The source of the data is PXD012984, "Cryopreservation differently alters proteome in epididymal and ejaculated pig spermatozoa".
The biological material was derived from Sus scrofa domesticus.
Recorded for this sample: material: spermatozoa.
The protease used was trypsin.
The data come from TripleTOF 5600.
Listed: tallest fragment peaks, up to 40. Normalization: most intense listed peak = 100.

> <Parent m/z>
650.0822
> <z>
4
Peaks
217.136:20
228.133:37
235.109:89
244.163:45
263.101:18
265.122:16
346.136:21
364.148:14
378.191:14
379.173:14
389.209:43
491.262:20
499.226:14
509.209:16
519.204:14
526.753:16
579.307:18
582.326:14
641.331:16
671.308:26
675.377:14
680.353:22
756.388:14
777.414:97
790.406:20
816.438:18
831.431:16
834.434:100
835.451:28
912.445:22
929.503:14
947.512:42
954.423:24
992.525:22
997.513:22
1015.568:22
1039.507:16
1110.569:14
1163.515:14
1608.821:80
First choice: DFTYVSQDPKDQLLLGPTYATPK
ID confidence: 0.90
Mods: none
Calculated monoisotopic mass: 2596.3061 Da
Error: -2.5 ppm
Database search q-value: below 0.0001
From protein: Trifunctional enzyme subunit beta, mitochondrial (HADHB, A0A8D1ME30)
Residues: 376-398
Species: Sus scrofa
Fragment matches:
244.163 y2
579.307 y5
680.353 y6
777.414 y7
389.209 y7²⁺
834.434 y8
947.512 y9
263.101 b2
364.148 b3
816.438 y8-H2O
929.503 y9-H2O
346.136 b3-H2O
509.209 b4-H2O
1163.515 b10-H2O
235.109 a2